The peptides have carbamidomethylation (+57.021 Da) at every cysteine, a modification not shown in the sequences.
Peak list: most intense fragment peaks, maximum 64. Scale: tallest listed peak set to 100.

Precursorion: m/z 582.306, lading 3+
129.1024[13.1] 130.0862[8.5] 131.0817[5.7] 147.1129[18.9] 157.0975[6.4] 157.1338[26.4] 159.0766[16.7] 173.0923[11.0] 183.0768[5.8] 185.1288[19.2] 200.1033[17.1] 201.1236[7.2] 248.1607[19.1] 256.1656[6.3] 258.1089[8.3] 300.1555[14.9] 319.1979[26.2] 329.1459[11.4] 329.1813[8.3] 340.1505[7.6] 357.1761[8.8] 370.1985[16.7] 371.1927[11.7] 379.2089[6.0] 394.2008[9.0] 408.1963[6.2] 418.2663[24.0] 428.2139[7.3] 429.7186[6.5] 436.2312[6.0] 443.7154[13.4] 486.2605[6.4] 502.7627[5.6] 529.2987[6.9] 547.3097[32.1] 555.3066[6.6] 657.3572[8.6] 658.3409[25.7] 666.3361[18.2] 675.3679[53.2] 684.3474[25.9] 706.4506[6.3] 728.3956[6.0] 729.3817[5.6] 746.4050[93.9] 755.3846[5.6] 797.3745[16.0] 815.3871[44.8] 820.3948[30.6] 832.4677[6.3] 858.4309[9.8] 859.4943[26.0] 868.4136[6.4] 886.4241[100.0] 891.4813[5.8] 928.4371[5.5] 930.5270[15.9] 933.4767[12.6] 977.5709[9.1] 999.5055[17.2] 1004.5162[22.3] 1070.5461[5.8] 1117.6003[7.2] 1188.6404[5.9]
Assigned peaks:
* 129.1024 = y1-H2O
* 130.0862 = y1-NH3
* 147.1129 = y1
* 157.1338 = int AL-CO
* 173.0923 = int AT
* 185.1288 = int AL
* 200.1033 = int AQ
* 201.1236 = y4-NH3++
* 248.1607 = y2
* 256.1656 = int ALA
* 258.1089 = int QE
* 300.1555 = int EVA
* 319.1979 = y3
* 329.1459 = int AQE
* 329.1813 = y6-H2O++
* 357.1761 = int QEV
* 379.2089 = b4
* 408.1963 = b8++
* 418.2663 = y4
* 428.2139 = int AQEV
* 436.2312 = b5
* 443.7154 = b9++
* 529.2987 = y5-H2O
* 547.3097 = y5
* 657.3572 = y6-H2O
* 658.3409 = y6-NH3
* 666.3361 = b7-H2O
* 675.3679 = y6
* 684.3474 = b7
* 728.3956 = y7-H2O
* 729.3817 = y7-NH3
* 746.4050 = y7
* 797.3745 = b8-H2O
* 815.3871 = b8
* 858.4309 = a9
* 859.4943 = y8
* 868.4136 = b9-H2O
* 886.4241 = b9
* 930.5270 = y9
* 999.5055 = b10
* 1070.5461 = b11
Suggested sequence: AGLHGFTMALAQEVATK, probability 0.99
Modifications: none
Cleavages seen: 12 of 16
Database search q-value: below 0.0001
Taxon: Cupriavidus necator
Neutral mass: 1743.896 Da
Order not fixed by the main ion series: A1-H4, F6-T7
Likely co-fragmented peptide: TGVDALAIAIGTSHGAYK (3+), giving b2 159.0766, y8 820.3948, y9 933.4767, y10 1004.5162, y11 1117.6003, y12 1188.6404

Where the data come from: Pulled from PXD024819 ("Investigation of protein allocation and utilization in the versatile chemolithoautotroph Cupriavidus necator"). The sample is from Cupriavidus necator H16. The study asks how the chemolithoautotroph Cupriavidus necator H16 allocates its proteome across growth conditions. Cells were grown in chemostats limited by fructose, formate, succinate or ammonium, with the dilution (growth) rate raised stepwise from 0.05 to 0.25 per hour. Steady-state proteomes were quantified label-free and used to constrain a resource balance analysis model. The sample was digested using trypsin. MS2 spectra: HCD, acquired on Q Exactive HF.